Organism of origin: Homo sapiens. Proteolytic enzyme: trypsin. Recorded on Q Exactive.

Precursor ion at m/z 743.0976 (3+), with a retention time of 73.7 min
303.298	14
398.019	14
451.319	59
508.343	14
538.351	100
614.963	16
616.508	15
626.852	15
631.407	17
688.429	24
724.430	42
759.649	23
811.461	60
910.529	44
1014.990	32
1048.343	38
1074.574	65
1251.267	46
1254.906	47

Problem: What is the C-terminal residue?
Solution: K, that is, lysine.

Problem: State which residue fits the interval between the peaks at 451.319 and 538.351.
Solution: The observed gap, 87.032, agrees with the residue mass of serine (S), 87.032.

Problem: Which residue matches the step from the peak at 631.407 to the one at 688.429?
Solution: Difference 57.022, in line with glycine (G) (residue mass 57.021).

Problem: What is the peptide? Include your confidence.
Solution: [TMTpro]-LVNGMGQSLIVSWSK[TMTpro]
Probability: 0.99

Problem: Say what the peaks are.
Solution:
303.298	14 ?
398.019	14 ?
451.319	59 y1
508.343	14 ?
538.351	100 y2
614.963	16 ?
616.508	15 ?
626.852	15 ?
631.407	17 b3
688.429	24 b4
724.430	42 y3
759.649	23 ?
811.461	60 y4
910.529	44 y5
1014.990	32 ?
1048.343	38 ?
1074.574	65 ?
1251.267	46 ?
1254.906	47 ?

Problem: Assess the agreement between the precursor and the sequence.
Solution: The theoretical m/z is 743.0970, which gives an error of +0.8 ppm.

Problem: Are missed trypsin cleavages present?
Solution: No.

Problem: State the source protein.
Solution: Exportin-T (XPOT, O43592), residues 294 to 308.